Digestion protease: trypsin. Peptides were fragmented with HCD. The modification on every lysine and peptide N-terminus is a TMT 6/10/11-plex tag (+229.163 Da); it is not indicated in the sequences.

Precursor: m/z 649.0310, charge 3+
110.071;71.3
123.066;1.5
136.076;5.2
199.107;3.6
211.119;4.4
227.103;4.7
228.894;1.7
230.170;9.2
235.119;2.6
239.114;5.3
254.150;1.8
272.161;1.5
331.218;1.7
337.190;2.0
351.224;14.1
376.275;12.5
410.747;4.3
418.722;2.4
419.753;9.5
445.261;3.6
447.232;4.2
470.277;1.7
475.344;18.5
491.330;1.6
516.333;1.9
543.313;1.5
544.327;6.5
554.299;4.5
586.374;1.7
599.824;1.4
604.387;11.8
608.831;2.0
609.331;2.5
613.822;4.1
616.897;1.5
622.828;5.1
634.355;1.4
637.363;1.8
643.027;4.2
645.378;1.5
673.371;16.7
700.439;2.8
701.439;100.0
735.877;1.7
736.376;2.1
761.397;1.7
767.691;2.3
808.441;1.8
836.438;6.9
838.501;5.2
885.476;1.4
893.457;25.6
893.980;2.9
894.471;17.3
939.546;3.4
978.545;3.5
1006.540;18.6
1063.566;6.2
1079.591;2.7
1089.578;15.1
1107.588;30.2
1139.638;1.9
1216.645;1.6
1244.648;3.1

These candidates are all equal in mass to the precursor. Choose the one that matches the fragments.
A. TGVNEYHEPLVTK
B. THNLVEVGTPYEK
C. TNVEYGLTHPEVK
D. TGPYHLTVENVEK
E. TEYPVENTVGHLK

TNVEYGLTHPEVK (C). Series b and y, matched ions: 3 for A, 3 for B, 20 for C, 3 for D and 2 for E.

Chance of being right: 0.99
Interpreted peaks: y1 at 376.275, y2 at 475.344, y3 at 604.387, y4 at 701.439, y4^2+ at 351.224, y5 at 838.501, y5^2+ at 419.753, y6 at 939.546, y6^2+ at 470.277, b1 at 331.218, b2 at 445.261, b3 at 544.327, b4 at 673.371, b5 at 836.438, b6 at 893.457, b7 at 1006.540, b8 at 1107.588, b9 at 1244.648, b9^2+ at 622.828, b11^2+ at 735.877, y3-H2O at 586.374, y5-H2O^2+ at 410.747, b8-H2O at 1089.578, b9-H2O^2+ at 613.822, a3 at 516.333, a4 at 645.378, a5 at 808.441, a7 at 978.545, a8 at 1079.591, a9 at 1216.645, p-H2O^3+ at 643.027, internal PE-CO at 199.107, internal TH-CO at 211.119, internal PE at 227.103, internal HP at 235.119, internal TH at 239.114, internal GLT-H2O at 254.150, internal GLT at 272.161, Imm-H at 110.071, Imm-Y at 136.076, intact tag at 230.170, b11^2+ M+1 at 736.376